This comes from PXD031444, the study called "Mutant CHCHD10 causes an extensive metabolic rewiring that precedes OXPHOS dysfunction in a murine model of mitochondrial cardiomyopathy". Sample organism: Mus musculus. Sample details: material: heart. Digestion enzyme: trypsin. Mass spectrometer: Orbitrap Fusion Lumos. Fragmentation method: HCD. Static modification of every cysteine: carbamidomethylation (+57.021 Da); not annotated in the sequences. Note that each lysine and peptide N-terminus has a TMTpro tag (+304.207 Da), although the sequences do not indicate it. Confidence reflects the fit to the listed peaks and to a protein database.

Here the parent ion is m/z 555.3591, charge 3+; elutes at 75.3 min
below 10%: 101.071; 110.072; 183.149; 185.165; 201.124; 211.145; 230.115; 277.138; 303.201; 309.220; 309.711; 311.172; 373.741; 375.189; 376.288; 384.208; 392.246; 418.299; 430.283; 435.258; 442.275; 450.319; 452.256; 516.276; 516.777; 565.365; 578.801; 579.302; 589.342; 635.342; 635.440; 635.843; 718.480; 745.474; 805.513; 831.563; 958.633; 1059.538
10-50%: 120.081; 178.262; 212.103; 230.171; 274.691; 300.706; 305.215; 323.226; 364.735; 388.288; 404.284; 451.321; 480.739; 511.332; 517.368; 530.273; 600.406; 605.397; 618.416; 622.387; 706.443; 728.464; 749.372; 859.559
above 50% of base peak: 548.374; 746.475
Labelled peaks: 746.475 [b4], 548.374 [y2], 706.443 [y4], 451.321 [y1], 274.691 [y2++], 605.397 [y3], 859.559 [b5], 517.368 [b2], 404.284 [b1], 600.406 [b3-H2O], 618.416 [b3], 305.215 [intact tag], 622.387 [y9-NH3++], 728.464 [b4-H2O], 212.103 [int TQ-H2O], 101.071 [immonium Q], 303.201 [y3++], 805.513 [y5], 718.480 [a4], 201.124 [int VT], 958.633 [b6], 831.563 [a5], 376.288 [a1], 230.115 [int TQ]
Proposed sequence: VLTQLVTGPK, probability 0.99
PTMs: only the fixed ones
Intensity explained: 62%
Cleavages seen: 9 of 9
Order not shown by the fragments: none